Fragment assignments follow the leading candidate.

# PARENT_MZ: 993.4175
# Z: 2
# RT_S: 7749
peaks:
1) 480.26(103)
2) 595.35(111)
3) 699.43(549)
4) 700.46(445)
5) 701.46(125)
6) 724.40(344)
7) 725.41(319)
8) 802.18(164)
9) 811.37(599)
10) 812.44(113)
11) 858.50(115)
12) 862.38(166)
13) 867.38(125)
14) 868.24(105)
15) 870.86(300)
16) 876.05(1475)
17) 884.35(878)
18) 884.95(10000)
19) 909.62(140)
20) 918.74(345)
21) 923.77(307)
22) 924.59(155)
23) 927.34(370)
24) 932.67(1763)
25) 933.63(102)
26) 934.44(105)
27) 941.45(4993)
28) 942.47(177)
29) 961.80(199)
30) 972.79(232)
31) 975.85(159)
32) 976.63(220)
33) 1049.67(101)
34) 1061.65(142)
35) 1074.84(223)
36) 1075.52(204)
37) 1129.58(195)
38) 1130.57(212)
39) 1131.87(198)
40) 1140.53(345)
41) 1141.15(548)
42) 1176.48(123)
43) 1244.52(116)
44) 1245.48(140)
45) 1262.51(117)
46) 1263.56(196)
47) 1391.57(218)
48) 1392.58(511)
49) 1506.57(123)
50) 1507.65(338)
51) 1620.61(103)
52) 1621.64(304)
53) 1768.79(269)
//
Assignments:
ion	m/z
b5	811.37
b5 isotope	812.44
Interpretation: (+229.16)-YSDESGNM(+15.99)DFDNFIS [good]
PTMs: a TMT 6/10/11-plex tag on the N-terminus and oxidation on M8 | Elemental formula: C82[13C]4H121N18[15N]O33S | Calculated monoisotopic mass: 1984.8199 Da | Precursor mass error: +0.3 ppm | Intensity explained: 2% | Bond coverage: 1 of 14 | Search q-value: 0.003 | Protein: Calpain small subunit 1 (CAPNS1, P04632) | Position in protein: 217-231 | Organism: Homo sapiens | Termini: one end was not made by the enzyme

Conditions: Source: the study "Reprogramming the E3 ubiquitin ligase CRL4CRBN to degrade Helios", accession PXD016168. Sample organism: Homo sapiens. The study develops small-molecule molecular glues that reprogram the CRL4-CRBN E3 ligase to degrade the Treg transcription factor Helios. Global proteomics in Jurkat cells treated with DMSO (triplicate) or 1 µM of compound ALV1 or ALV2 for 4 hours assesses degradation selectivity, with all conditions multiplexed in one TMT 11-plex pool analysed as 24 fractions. Recorded for this sample: run type: fraction series; strain: Jurkat; material: cells; health: T-cell acute lymphoblastic leukemia cell line; time: 4 hours; tmt channels: vehicle (DMSO) x3, ALV1 1 µM, ALV2 1 µM; fraction: 10. The protease here was trypsin. Spectra were recorded on Orbitrap Fusion Lumos using CID fragmentation. Expect fragment mass errors of up to 0.5 m/z.